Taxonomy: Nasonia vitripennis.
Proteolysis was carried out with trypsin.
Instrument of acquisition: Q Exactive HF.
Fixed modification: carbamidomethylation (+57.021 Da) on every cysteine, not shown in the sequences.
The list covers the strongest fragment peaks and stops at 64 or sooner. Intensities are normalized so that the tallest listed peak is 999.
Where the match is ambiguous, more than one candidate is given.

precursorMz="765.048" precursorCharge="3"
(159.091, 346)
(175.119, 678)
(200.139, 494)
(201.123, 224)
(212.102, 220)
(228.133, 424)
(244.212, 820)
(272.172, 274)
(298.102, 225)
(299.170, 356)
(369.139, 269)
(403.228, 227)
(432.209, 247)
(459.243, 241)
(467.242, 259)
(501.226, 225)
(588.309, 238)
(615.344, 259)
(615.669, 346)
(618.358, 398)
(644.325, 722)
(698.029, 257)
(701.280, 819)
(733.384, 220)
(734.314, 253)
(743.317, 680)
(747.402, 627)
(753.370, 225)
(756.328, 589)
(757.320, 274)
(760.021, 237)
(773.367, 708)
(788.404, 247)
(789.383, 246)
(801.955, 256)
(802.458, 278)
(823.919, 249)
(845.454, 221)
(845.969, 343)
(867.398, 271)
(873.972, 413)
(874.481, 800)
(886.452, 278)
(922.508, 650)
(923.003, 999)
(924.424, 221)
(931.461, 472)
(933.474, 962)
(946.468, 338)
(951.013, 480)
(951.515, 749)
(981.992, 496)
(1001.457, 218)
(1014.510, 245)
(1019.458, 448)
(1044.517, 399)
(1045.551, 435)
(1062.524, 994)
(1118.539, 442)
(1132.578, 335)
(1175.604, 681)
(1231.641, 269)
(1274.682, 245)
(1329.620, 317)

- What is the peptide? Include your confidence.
  SDKTSQAATEVIEWESKVER
ID confidence: 0.99

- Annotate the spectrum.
  159.091,imm. W
175.119,y1
403.228,y3
432.209,b4
467.242,y7 2+
501.226,b5-H2O
588.309,y9 2+
618.358,y5
747.402,y6
788.404,y13 2+
789.383,b8
823.919,y14 2+
931.461,y16 2+
933.474,y7
981.992,y17 2+
1001.457,b10-H2O
1019.458,b10
1044.517,y8-H2O
1062.524,y8
1118.539,b11
1175.604,y9
1231.641,b12
1274.682,y10